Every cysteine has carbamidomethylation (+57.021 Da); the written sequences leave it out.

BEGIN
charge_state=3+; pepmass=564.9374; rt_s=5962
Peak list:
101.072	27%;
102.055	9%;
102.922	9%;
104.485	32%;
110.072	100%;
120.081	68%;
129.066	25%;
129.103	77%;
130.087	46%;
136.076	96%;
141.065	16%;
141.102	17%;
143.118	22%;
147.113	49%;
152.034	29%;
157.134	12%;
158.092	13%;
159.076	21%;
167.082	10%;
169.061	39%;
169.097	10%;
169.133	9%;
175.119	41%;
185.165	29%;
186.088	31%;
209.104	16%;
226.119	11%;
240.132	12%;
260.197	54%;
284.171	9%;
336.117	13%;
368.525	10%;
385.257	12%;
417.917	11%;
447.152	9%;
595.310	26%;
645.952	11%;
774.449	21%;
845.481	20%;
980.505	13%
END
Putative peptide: GQENFHASVQYGDLK
Assignment confidence: probable, 90%
Mods: none; Theoretical neutral mass: 1691.7903 Da; Error: +0.0 ppm; Intensity explained: 66%; Taxon: Bordetella bronchiseptica
Interpreted peaks: Q immonium 101.072 | E immonium 102.055 | H immonium 110.072 | F immonium 120.081 | y1-18 129.103 | y1-17 130.087 | Y immonium 136.076 | int. AS-18 141.065 | y1 147.113 | a2 158.092 | int. AS 159.076 | b2-17 169.061 | b2 186.088 | int. HA 209.104 | y2 260.197 | int. YGD 336.117 | y5 595.310 | y9 980.505

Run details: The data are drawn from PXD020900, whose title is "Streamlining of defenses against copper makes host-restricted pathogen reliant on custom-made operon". The sample analysed here came from Bordetella bronchiseptica. Protease used: trypsin. Acquisition was done on Q Exactive.